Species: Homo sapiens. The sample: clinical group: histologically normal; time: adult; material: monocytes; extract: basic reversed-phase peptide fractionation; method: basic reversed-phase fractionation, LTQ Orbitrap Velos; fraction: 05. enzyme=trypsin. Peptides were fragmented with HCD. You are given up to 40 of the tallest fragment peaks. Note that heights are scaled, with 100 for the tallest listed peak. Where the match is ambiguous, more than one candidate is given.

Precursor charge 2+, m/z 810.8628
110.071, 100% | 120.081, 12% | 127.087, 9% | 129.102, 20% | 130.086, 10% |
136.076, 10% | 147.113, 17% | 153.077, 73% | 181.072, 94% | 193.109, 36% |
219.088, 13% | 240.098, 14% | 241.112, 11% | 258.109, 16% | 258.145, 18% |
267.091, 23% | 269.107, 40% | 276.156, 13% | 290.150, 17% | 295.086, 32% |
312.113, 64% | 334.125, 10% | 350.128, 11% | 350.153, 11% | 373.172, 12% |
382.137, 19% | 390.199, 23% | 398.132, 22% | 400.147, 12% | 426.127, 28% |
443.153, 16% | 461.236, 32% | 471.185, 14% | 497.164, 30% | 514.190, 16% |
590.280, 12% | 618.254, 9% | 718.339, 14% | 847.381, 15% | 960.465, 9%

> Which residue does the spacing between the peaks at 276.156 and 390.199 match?
The two peaks differ by 114.043; this matches asparagine (N), residue mass 114.043.

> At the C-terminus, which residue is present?
It is lysine (K).

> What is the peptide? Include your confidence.
(carb)-HMMAFIEQEANEK
Match probability: 0.99
Lower-ranked matches: nothing close

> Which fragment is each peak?
147.113 y1
276.156 y2
390.199 y3
461.236 y4
590.280 y5
718.339 y6
847.381 y7
960.465 y8
181.072 b1
312.113 b2
443.153 b3
514.190 b4
129.102 y1-H2O
130.086 y1-NH3
258.145 y2-H2O
373.172 y3-NH3
153.077 a1
240.098 internal EQ-H2O
258.109 internal EQ
334.125 internal MMA
350.153 internal MAF
110.071 imm. H
120.081 imm. F

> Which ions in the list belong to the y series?
y1, y2, y3, y4, y5, y6, y7 and y8.

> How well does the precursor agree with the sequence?
Calculated m/z: 810.8609; error: +2.4 ppm.

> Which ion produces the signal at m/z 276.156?
m/z: 276.156 | Ion: y2 | Description: the last 2 residues (EK), charge 1+